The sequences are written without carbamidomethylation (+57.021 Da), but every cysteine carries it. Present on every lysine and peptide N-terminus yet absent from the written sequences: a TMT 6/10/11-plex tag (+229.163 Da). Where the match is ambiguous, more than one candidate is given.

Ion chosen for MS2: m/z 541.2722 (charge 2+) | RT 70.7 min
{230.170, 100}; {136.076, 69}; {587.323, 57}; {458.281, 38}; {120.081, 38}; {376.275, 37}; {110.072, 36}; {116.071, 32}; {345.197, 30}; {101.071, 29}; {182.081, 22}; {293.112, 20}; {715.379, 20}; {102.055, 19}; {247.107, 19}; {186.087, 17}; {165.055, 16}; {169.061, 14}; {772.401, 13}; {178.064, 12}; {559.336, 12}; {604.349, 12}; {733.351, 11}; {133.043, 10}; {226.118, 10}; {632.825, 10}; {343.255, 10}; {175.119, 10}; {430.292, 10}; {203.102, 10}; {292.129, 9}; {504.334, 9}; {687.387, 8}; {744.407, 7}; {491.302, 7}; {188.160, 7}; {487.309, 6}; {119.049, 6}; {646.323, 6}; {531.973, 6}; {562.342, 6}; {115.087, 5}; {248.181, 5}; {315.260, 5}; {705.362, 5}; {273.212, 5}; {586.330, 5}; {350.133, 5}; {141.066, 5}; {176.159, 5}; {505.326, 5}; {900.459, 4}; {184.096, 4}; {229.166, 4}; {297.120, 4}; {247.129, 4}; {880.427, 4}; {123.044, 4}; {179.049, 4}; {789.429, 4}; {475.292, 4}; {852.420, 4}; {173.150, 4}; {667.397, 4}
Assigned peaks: 101.07 (Q immonium), 102.06 (E immonium), 136.08 (Y immonium), 182.08 (y1), 230.17 (cleaved tag), 292.13 (y2-H2O), 293.11 (y2-NH3), 345.20 (b1), 350.13 (y3-NH3), 458.28 (b2), 587.32 (b3), 687.39 (a4), 715.38 (b4), 744.41 (a5), 772.40 (b5), 900.46 (b6)
Putative IDs:
1. DLEQGQY (confident, 98%)
Calculated mass: 1080.5290 Da | Precursor error: +0.7 ppm | Explained intensity: 49% | Backbone bonds with an ion: 6 of 6

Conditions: Species sampled: Canis lupus familiaris. Conditions of this sample: material: cerebrospinal fluid. Protein digestion was performed with trypsin. The instrument was Q Exactive Plus.